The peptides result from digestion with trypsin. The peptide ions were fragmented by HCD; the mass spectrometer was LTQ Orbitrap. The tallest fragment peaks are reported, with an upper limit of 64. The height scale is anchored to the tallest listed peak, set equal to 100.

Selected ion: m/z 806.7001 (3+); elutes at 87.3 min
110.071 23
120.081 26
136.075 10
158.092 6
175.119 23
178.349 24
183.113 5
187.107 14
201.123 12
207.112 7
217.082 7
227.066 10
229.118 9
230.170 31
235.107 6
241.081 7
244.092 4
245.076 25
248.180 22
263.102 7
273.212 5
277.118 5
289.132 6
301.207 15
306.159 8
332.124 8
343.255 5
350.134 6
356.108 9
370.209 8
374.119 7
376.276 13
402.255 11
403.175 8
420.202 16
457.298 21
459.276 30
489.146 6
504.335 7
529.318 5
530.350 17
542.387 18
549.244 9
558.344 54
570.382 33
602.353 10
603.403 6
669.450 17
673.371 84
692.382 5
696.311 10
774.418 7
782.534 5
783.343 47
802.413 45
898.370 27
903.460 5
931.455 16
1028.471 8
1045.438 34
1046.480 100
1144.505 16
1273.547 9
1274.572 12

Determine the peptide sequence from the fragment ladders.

At charge 3+, a precursor m/z of 806.7001 gives a neutral mass of 2417.078 Da.

y fragments, read from the C-terminus, starting with one water and one proton (19.018):
y1 175.119: +156.101 = R
y2 306.159: +131.040 = M
y3 420.202: +114.043 = N
y4 549.244: +129.042 = E
y5 696.311: +147.067 = F
y6 783.343: +87.032 = S
y7 898.370: +115.027 = D
y8 1045.438: +147.068 = F
y9 1144.505: +99.067 = V
y10 1273.547: +129.042 = E
What is left from the last y ion to MH+: 1144.54 = an open gap

From the N-terminus, the b series, with one proton (1.007) as its origin:
b1 301.207: +300.200 = A with the terminal +229.16
b2 402.255: +101.048 = T
b3 459.276: +57.021 = G
b4 558.344: +99.068 = V
b5 673.371: +115.027 = D
b6 802.413: +129.042 = E
b7 931.455: +129.042 = E
b8 1046.480: +115.025 = D

Given the precursor mass, the b ion at 1046.480 and the y ion at 1273.547 break bonds that are 99.07 apart: V

The matched peptide reads (+229.16)-ATGVDEEDVEVFDSFENMR and has a calculated mass of 2417.090 Da.

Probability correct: 99%
Assigned peaks: 1046.480 b8; 673.371 b5; 558.344 b4; 783.343 y6; 802.413 b6; 1045.438 y8; 230.170 whole tag; 459.276 b3; 898.370 y7; 120.081 F immonium; 245.076 internal DE; 175.119 y1; 530.350 a4; 931.455 b7; 1144.505 y9; 420.202 y3; 301.207 b1; 201.123 internal VE-28; 402.255 b2; 227.066 internal DE-18; 696.311 y5; 549.244 y4; 356.108 internal DEE-18; 1273.547 y10; 229.118 internal VE; 1028.471 b8-18; 403.175 y3-17; 332.124 internal FDS-18; 306.159 y2; 207.112 internal SF-28; 217.082 internal DE-28; 374.119 internal DEE; 263.102 internal FD; 774.418 a6; 235.107 internal SF; 158.092 y1-17; 289.132 y2-17; 489.146 internal DEED; 350.134 internal FDS; 273.212 a1; 277.118 internal FE; 903.460 a7; 244.092 internal EN